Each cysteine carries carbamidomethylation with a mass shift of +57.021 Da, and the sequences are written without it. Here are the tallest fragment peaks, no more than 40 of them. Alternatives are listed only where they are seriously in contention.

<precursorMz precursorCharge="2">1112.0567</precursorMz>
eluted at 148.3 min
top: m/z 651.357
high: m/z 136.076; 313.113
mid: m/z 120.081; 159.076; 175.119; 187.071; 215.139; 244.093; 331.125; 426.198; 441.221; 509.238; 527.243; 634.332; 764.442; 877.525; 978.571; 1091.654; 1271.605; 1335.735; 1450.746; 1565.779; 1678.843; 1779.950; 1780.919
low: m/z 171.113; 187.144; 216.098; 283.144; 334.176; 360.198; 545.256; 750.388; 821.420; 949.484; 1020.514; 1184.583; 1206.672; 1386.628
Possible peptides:
1) DAGSITIDDEDITLLPLHER [0.99]
PTMs: none
Chemical formula: C95H155N25O36
Monoisotopic mass: 2222.1067 Da
Mass error: -3.5 ppm
Intensity explained: 71%
Backbone bonds with an ion: 15 of 19
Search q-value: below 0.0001
Order not shown by the fragments: D1-A2, I5-T6, P16-L17, H18-E19
Fragment ions:
175.12 y1
441.22 y3
651.36 y5
764.44 y6
877.53 y7
978.57 y8
1091.65 y9
1206.67 y10
1335.74 y11
1450.75 y12
1565.78 y13
187.07 b2
244.09 b3
331.13 b4
545.26 b6
634.33 y5-NH3
313.11 b4-H2O
426.20 b5-H2O
527.24 b6-H2O
159.08 a2
216.10 a3
187.14 internal IT-CO
215.14 internal IT
Probable second peptide in the scan: VAYFNELDSYAQAYNLNAR, 2+, precursor 1111.53. Ions: b2 171.11, b3 334.18, y3 360.20, y6 750.39, y7 821.42, y8 949.48

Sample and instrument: Species in the dataset: Candida albicans and Proteus mirabilis HI4320. Sample conditions: strain: HI4320; medium: KBM cell culture medium; treatment: none (unconditioned medium); time: 5 h. Protease: trypsin. Mass spectrometer used: Q Exactive HF.